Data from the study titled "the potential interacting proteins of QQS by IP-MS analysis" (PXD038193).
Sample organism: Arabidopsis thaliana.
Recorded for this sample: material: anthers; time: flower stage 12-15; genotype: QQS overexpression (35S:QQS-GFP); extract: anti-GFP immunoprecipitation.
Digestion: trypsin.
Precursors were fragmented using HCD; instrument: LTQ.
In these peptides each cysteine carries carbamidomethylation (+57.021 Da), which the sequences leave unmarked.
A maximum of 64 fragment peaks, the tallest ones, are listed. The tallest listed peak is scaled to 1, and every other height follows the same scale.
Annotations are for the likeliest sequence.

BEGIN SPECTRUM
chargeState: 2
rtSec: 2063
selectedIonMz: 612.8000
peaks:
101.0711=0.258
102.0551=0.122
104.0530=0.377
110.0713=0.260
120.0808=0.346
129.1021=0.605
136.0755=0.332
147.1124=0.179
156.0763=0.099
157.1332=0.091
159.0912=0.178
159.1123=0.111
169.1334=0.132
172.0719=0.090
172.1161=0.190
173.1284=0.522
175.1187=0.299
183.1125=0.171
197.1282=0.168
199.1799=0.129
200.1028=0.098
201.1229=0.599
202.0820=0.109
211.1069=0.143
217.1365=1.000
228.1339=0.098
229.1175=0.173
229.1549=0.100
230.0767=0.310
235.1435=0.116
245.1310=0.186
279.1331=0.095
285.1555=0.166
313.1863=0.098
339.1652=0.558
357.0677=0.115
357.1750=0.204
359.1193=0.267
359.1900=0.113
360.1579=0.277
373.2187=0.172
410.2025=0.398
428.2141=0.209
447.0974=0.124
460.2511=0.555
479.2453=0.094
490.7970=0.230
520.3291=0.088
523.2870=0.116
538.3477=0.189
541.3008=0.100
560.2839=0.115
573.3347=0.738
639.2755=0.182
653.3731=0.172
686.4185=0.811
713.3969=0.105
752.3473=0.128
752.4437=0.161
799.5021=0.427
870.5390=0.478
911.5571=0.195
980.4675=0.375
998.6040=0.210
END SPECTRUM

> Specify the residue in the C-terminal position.
K, lysine.

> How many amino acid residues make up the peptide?
It has 11 residues.

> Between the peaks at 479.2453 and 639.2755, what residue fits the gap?
Spacing 160.0302 -> cysteine (C) with carbamidomethylation, residue mass 160.0306.

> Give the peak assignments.
147.1124 (y1); 479.2453 (y5); 639.2755 (y6); 980.4675 (y9); 245.1310 (b2); 360.1579 (b3); 129.1021 (y1-H2O); 217.1365 (a2); 104.0530 (imm. M)

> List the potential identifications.
MIDILCTSSGK
Probability: 99%
Likely also present: NDEIVDHLLR, 2+, precursor 612.32. Ions: 175.1187 (y1); 230.0767 (b2); 359.1193 (b3); 538.3477 (y4); 653.3731 (y5); 752.4437 (y6)